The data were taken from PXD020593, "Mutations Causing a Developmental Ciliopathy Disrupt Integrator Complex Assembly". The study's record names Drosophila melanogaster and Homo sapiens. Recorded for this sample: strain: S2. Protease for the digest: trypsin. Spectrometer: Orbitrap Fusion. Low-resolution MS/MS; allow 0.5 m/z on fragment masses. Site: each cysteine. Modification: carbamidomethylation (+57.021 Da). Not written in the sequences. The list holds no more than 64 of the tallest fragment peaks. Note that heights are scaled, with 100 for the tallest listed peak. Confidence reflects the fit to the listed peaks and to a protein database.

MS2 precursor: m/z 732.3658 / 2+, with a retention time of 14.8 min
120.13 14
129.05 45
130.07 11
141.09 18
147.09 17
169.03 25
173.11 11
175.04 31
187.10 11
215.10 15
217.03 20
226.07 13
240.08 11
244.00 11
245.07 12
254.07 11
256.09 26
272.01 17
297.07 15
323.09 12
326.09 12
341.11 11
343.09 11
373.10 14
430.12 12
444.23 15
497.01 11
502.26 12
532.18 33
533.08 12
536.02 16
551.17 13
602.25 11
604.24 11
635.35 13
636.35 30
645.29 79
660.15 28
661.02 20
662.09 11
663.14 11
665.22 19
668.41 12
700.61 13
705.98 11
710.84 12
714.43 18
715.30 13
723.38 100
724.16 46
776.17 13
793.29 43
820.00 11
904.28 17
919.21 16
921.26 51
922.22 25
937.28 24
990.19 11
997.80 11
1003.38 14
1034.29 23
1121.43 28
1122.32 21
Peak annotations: {"y1 +R": 175.04, "y4 +YNV": 551.17, "y5 +N": 665.22, "y6 +Q": 793.29, "y7 +Q": 921.26, "y8 +L": 1034.29, "y9 +S": 1121.43, "y11²⁺ +PA": 645.29, "b3 +SSP": 272.01, "b4 +A": 343.09, "b5 +S": 430.12, "y2-H2O": 256.09, "y7-NH3": 904.28, "b3-H2O": 254.07, "a3": 244.00, "p-H2O²⁺": 723.38, "y7 isotope": 922.22, "y9 isotope": 1122.32}
Assignment: SSPASLQQNYNVR (prob. 99%)
Modifications: none
Calculated monoisotopic mass: 1462.7165 Da
Mass error: +0.4 ppm
Bond coverage: 9 of 12
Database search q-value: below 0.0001
Precursor neutral mass: 1462.717 Da
Order not fixed by the main ion series: Y10-V12